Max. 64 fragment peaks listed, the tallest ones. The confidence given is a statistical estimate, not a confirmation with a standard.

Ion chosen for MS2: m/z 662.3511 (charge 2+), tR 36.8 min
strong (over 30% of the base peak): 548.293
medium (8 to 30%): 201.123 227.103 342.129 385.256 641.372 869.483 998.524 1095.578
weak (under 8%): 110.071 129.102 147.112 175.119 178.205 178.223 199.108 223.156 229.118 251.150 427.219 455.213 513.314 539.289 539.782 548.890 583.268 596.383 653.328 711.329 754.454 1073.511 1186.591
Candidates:
* DLPEDLQQPLR | 0.99
Formula: C57H94N16O20
Explained intensity: 88%
Bonds covered: 8 of 10
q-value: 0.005
Measured neutral mass: 1322.688 Da
What each peak is: 175.12 (y1+) | 199.11 (internal PE-CO) | 201.12 (a2+) | 227.10 (internal PE) | 229.12 (b2+) | 342.13 (internal PED) | 385.26 (y3+) | 427.22 (a4+) | 455.21 (b4+) | 513.31 (y4+) | 539.29 (y9-H2O++) | 539.78 (y9-NH3++) | 548.29 (y9++) | 583.27 (internal PEDLQ) | 641.37 (y5+) | 711.33 (internal PEDLQQ) | 754.45 (y6+) | 869.48 (y7+) | 998.52 (y8+) | 1095.58 (y9+)

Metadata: Sample conditions: run type: standard; material: synthetic tryptic peptide pool. Measured on Orbitrap Fusion ETD (HCD). The sample consists of synthetic peptides.